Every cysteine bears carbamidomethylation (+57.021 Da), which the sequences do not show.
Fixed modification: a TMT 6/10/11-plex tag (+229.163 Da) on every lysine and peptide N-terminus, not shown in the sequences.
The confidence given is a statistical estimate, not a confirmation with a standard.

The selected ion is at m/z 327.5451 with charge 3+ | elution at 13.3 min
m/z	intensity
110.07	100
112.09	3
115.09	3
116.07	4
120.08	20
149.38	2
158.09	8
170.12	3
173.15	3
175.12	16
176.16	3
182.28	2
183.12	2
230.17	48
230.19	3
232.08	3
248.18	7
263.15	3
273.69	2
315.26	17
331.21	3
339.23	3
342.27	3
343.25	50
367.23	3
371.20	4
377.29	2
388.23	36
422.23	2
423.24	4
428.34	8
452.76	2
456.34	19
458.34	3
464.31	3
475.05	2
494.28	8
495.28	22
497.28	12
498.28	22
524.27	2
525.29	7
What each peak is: imm. H 110.07, b1+ 343.25, intact tag 230.17, y4+ 388.23, b2+ 456.34, a1+ 315.26, y1+ 175.12, y1-NH3+ 158.09, a2+ 428.34, y5+ 525.29, y4-NH3+ 371.20, y3+ 331.21, y5++ 263.15, imm. R-NH3 112.09
Putative peptide: LIHGGVR
Est. probability: 98%
Modifications: only the fixed ones | Mass error: +0.5 ppm | Intensity explained: 68% | Cleavages seen: 5 of 6 | Protein: Glycerol-3-phosphate dehydrogenase, mitochondrial (GPD2, P43304) | Residues the ladder does not order: G5-V6

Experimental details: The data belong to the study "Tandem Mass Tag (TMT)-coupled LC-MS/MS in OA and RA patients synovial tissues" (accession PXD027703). The sample was obtained from Homo sapiens. Sample conditions: run type: fraction series; material: synovial tissue; mixed groups: rheumatoid arthritis pools and osteoarthritis pools; extract: high pH reversed-phase peptide fraction. Cleaved with trypsin. Fragmentation was carried out by HCD, with Q Exactive as the instrument.